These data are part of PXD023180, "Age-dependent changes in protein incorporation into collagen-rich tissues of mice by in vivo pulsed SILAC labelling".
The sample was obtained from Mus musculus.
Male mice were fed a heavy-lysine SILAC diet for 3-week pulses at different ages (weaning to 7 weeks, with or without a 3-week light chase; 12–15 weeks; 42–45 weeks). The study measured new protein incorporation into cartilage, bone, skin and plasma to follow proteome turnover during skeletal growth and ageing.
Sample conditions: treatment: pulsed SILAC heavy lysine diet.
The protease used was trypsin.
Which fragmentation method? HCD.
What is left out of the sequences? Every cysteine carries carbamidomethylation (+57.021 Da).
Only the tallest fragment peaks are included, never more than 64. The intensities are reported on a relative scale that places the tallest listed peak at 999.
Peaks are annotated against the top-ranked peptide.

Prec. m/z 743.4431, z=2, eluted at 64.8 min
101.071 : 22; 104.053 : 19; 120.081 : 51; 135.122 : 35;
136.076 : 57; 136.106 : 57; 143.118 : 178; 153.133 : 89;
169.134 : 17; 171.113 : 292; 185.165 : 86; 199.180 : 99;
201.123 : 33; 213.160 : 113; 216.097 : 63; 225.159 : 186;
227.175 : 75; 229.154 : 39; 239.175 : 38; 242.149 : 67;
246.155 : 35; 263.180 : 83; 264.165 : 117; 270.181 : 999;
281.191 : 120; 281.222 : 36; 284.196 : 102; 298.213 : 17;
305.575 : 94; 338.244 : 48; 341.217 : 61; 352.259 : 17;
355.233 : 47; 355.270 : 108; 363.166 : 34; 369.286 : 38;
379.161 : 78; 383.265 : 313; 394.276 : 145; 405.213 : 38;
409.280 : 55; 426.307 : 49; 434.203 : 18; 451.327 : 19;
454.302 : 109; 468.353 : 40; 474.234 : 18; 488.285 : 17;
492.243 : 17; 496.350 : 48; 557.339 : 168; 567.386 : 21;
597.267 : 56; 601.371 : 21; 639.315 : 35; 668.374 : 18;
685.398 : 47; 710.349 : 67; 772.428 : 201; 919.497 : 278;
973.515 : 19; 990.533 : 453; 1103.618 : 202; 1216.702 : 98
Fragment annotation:
- b3, 270.181
- y8, 990.533
- b4, 383.265
- b2, 171.113
- y7, 919.497
- y9, 1103.618
- y6, 772.428
- a2, 143.118
- y4, 557.339
- y3, 394.276
- y2, 281.191
- y2-NH3, 264.165
- int LV, 213.160
- a4, 355.270
- int LI-CO, 199.180
- y10, 1216.702
- y1, 153.133
- int LV-CO, 185.165
- y2-H2O, 263.180
- int SQY, 379.161
- int LI, 227.175
- int LQ, 242.149
- int SQ, 216.097
- y1-NH3, 136.106
- immonium Y, 136.076
- immonium F, 120.081
- b5, 496.350
- y5, 685.398
- a5, 468.353
- int QYL, 405.213
- y1-H2O, 135.122
- int FSQ, 363.166
- immonium Q, 101.071
- b6, 567.386
- y8-NH3, 973.515
- int AFSQ, 434.203
- y5-NH3, 668.374
- int SQYL, 492.243
- int LIA, 298.213
Ranking:
- GLVLIAFSQYLQK[Label:13C(6)]	0.99
Elemental formula: C65[13C]6H114N16O18
Calculated mass: 1484.8698 Da
Explained intensity: 80%
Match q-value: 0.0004
Source protein: Albumin (Alb, P07724)
Protein positions: 45-57
Precursor neutral mass: 1484.872 Da
Order not fixed by the main ion series: G1-L2